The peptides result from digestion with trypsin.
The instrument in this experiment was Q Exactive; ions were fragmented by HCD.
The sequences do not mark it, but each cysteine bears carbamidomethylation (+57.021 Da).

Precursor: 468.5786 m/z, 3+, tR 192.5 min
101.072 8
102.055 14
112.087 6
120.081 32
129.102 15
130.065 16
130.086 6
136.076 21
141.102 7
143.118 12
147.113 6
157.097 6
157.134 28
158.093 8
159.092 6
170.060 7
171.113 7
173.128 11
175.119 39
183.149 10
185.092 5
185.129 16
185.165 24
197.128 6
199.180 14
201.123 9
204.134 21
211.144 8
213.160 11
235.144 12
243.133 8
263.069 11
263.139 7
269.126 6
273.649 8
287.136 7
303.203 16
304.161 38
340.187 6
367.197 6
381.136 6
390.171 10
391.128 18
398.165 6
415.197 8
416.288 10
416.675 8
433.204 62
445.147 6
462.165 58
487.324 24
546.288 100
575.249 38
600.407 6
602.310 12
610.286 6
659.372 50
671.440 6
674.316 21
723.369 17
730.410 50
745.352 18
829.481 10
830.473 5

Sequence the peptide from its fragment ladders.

For precursor m/z 468.5786 and charge 3+: neutral mass 1402.714 Da.

Here is the y series, read from the C-terminus and starting from water plus a proton (19.018):
y1 175.119: +156.101 = R
y2 304.161: +129.042 = E
y3 433.204: +129.043 = E
y4 546.288: +113.084 = L/I
y5 659.372: +113.084 = L/I
y6 730.410: +71.038 = A
y7 829.481: +99.071 = V
Between the last y ion and the whole peptide (MH+): 574.24 = a gap, not read here

For the b series, read from the N-terminus and start from a proton (1.007):
b2 263.069: +262.062 = a mass that would fit D + M(+15.99), or M + M
b3 391.128: +128.059 = Q
b4 462.165: +71.037 = A
b5 575.249: +113.084 = L/I
b6 674.316: +99.067 = V
b7 745.352: +71.036 = A

These singly charged ions give only part of the sequence: <262.062>QALVALLEER. Read L as L or I.

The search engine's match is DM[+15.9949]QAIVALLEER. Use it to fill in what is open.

DM[+15.9949] weighs 262.062, for the gap of 262.062.
Peptide mass: 1402.713 Da (calculated).

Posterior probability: 0.99
Labelled peaks: [(101.072, "immonium Q"), (102.055, "immonium E"), (112.087, "immonium R-NH3"), (143.118, "internal-VA-CO"), (157.134, "internal-AI-CO"), (158.093, "y1-NH3"), (171.113, "internal-VA"), (175.119, "y1"), (185.129, "internal-AI"), (185.165, "internal-IV-CO"), (213.160, "internal-IV"), (243.133, "internal-LE"), (263.069, "b2"), (273.649, "y4++"), (287.136, "y2-NH3"), (304.161, "y2"), (391.128, "b3"), (398.165, "b4-CH4SO"), (415.197, "y3-H2O"), (433.204, "y3"), (462.165, "b4"), (546.288, "y4"), (575.249, "b5"), (659.372, "y5"), (674.316, "b6"), (730.410, "y6"), (745.352, "b7"), (829.481, "y7")]